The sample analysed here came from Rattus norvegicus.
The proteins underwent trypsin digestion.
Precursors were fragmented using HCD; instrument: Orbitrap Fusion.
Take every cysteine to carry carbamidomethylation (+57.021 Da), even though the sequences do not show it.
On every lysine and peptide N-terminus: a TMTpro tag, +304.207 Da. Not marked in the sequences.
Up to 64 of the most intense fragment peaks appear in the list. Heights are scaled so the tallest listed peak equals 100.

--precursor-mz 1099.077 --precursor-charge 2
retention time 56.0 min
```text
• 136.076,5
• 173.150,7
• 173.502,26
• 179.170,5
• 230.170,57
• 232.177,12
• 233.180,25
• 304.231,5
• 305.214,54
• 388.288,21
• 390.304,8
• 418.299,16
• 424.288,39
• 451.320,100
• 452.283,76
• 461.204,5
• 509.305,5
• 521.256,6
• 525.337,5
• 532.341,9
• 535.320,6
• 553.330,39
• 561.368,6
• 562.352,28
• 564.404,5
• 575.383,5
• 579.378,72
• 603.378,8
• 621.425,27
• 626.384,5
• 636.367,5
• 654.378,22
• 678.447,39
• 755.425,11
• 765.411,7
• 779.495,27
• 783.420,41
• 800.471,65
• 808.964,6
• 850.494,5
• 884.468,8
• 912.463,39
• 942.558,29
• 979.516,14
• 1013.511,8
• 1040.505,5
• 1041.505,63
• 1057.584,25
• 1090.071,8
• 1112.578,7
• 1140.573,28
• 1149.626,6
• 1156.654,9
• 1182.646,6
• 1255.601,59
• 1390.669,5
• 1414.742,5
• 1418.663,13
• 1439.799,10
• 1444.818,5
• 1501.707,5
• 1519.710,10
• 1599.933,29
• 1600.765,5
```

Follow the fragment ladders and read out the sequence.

With a charge of 2+, the precursor at m/z 1099.077 amounts to 2196.139 Da as a neutral molecule.

y series, C-terminal residue first, counted from water plus a proton (19.018):
y1 451.320: +432.302 = K(+304.21)
y2 579.378: +128.058 = Q
y3 678.447: +99.069 = V
y4 779.495: +101.048 = T
y5 942.558: +163.063 = Y
y6 1057.584: +115.026 = D
y7 1156.654: +99.070 = V
y9 1414.742: +258.088 = maybe E + E
The gap from the last y ion to the whole peptide (MH+) is 782.40, which corresponds to a gap, not read here

b series | from N-terminus | start H+ (1.007):
b1 452.283: +451.276 = F with the terminal +304.21
b2 553.330: +101.047 = T
b3 654.378: +101.048 = T
b4 783.420: +129.042 = E
b5 912.463: +129.043 = E
b6 1041.505: +129.042 = E
b7 1140.573: +99.068 = V
b8 1255.601: +115.028 = D
b9 1418.663: +163.062 = Y
b10 1519.710: +101.047 = T
Last b -> MH+ - H2O (whole peptide): 659.43 = a gap, not read here

Assigned peptide FTTEEEVDYTVQK, theoretical mass 2196.145 Da.

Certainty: 99%
Marked peaks: [(136.076, "Y immonium"), (305.214, "intact tag"), (424.288, "a1"), (451.320, "y1"), (452.283, "b1"), (525.337, "a2"), (535.320, "b2-H2O"), (553.330, "b2"), (561.368, "y2-H2O"), (562.352, "y2-NH3"), (579.378, "y2"), (626.384, "a3"), (636.367, "b3-H2O"), (654.378, "b3"), (678.447, "y3"), (755.425, "a4"), (765.411, "b4-H2O"), (779.495, "y4"), (783.420, "b4"), (884.468, "a5"), (912.463, "b5"), (942.558, "y5"), (1013.511, "a6"), (1041.505, "b6"), (1057.584, "y6"), (1090.071, "parent-H2O^2"), (1112.578, "a7"), (1140.573, "b7"), (1156.654, "y7"), (1255.601, "b8"), (1390.669, "a9"), (1414.742, "y9"), (1418.663, "b9"), (1501.707, "b10-H2O"), (1519.710, "b10"), (1600.765, "b11-H2O")]